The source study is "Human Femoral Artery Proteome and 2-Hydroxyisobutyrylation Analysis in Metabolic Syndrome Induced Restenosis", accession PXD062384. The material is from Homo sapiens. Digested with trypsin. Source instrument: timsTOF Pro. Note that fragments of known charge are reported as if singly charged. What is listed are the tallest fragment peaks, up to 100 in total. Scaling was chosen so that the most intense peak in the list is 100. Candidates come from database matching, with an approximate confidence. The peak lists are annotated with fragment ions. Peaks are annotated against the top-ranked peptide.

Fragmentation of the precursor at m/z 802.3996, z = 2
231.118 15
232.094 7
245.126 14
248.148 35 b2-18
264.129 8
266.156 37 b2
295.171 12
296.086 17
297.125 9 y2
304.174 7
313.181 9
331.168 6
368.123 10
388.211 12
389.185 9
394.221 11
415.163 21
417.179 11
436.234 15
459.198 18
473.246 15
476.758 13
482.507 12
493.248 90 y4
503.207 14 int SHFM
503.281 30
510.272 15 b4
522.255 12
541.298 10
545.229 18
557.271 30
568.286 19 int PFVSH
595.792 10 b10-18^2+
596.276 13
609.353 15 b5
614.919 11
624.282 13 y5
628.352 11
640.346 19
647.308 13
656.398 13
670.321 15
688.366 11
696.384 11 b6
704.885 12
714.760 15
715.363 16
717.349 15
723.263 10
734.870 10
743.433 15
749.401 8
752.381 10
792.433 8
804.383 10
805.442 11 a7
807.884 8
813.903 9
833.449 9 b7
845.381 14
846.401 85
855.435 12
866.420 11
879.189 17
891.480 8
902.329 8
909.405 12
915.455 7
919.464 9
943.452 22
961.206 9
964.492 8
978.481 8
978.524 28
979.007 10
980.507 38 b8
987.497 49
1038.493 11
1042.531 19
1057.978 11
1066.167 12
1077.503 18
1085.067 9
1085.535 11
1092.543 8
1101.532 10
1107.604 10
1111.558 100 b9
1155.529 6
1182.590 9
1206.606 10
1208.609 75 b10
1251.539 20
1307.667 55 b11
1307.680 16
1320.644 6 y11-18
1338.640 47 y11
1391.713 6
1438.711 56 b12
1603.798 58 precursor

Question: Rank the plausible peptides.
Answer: HKPFVSHFMPVMF 0.99

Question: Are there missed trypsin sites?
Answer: No, none.

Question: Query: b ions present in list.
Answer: b2, b4, b5, b6, b7, b8, b9, b10, b11 and b12.